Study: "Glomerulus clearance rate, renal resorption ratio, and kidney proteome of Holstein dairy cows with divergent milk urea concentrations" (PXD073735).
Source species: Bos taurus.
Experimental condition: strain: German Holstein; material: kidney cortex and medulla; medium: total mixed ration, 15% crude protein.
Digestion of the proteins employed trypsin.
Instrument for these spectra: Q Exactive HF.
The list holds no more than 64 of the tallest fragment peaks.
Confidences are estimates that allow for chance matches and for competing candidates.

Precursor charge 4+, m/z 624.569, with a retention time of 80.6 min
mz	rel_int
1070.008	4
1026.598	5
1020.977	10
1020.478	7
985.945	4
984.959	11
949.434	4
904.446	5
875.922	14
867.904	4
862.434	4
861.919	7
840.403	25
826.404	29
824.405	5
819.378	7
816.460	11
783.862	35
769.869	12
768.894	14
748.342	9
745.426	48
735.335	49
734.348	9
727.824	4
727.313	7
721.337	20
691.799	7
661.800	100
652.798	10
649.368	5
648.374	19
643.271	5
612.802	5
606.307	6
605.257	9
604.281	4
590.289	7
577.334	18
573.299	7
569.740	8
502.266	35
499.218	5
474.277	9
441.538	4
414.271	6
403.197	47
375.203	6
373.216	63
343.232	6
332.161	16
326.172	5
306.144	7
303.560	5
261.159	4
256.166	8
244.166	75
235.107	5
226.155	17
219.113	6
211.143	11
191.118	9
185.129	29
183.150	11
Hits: not identified